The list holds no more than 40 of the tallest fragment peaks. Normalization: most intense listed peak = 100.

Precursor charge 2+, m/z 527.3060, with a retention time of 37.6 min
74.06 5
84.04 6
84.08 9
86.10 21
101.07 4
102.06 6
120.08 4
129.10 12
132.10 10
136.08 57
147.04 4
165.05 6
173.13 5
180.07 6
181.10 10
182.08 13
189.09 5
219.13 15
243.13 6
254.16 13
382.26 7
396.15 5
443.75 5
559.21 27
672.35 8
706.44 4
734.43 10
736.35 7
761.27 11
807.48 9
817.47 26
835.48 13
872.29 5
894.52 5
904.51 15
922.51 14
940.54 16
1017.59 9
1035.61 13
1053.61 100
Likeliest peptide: RPKPPSATSI 99%
Chemical formula: C46H80N14O14 | Theoretical neutral mass: 1052.5978 Da | Bond coverage: 5 of 9 | Source protein: Pre-mRNA-processing factor 19 (PRPF19, Q9UMS4) | Observed mass: 1052.597 Da | Order not shown by the fragments: R1-P2, P4-A7
Fragment assignments:
imm(T): 74.06
imm(K-17): 84.08
imm(L/I): 86.10
y1: 132.10
y2: 219.13
b2: 254.16
b3: 382.26
y7: 672.35
a7: 706.44
b7: 734.43
a8: 807.48
b8-18: 817.47
b8: 835.48
b9: 922.51

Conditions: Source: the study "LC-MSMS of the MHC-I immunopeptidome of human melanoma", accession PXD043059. Source species: Homo sapiens. The sample: extract: MHC class I immunoprecipitated peptides. Protease digestion: not performed. Instrument = orbitrap.